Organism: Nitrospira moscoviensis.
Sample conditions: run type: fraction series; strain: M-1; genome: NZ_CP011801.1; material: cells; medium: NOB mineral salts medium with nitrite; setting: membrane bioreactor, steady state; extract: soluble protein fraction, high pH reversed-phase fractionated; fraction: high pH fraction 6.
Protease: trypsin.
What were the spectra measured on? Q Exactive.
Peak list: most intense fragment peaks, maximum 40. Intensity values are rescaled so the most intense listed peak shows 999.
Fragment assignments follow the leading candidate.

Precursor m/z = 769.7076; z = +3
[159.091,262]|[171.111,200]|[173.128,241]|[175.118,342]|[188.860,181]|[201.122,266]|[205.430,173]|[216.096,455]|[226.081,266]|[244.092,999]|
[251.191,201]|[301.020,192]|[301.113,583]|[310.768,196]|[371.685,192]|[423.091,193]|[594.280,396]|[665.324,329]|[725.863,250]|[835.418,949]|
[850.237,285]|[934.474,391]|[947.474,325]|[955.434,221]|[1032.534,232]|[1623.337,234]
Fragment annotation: 175.118 -> y1, 594.280 -> y6, 665.324 -> y7, 835.418 -> y9, 934.474 -> y10, 725.863 -> y14^2+, 947.474 -> y18^2+, 1032.534 -> y20^2+, 244.092 -> b2, 301.113 -> b3, 226.081 -> b2-H2O, 216.096 -> a2, 171.111 -> int GI, 173.128 -> int IS-CO, 201.122 -> int IS
Hits: {"NEGISINELC(+57.02)DKVGLASSSASR": "90%"}
Mods: carbamidomethylation on C10
Formula: C93H159N29O37S
Theoretical neutral mass: 2306.1172 Da
Precursor error: -7.0 ppm
Bond coverage: 9 of 21
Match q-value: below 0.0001
Protein match: Putative transcriptional regulator, MarR family (NITMOv2_2255, A0A0K2GCI3)
Residues: 36-57
Protein's organism: Nitrospira moscoviensis